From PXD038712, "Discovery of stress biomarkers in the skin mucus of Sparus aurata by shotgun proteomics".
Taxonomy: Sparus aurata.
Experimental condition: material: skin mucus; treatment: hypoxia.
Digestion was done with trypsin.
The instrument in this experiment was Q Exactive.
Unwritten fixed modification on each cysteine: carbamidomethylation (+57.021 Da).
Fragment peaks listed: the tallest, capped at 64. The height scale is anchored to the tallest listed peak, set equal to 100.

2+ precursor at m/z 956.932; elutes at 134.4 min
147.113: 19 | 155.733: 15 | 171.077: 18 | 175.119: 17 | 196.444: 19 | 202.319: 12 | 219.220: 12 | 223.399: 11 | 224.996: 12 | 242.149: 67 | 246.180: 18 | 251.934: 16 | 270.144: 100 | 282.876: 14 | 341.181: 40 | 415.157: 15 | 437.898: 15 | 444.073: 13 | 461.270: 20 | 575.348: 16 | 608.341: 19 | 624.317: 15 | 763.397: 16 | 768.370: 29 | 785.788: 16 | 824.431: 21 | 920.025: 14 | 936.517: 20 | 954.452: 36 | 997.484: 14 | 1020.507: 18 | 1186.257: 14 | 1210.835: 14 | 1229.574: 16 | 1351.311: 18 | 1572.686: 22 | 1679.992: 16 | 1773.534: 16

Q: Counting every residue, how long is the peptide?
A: 17 residues in total.

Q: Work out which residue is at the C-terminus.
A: K, lysine.

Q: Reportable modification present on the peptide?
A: Yes. To report: acetylation on the N-terminus.

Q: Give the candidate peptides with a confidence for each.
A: (ac)-AGVAGGNDFQWCFSQVK
Confidence in the match: 0.99
Lower-ranked matches: none

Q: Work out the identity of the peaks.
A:
| m/z | ion |
|---|---|
| 147.11 | y1 |
| 171.08 | b2 |
| 242.15 | a3 |
| 246.18 | y2 |
| 270.14 | b3 |
| 341.18 | b4 |
| 461.27 | y4 |
| 608.34 | y5 |
| 768.37 | y6 |
| 954.45 | y7 |
| 1229.57 | y9 |
| 1572.69 | y13 |

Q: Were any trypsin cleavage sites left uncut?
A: Zero missed sites.

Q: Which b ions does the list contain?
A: b2, b3 and b4.

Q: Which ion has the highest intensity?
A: m/z 270.144 represents b3, namely the first 3 residues (AGV), charge 1+.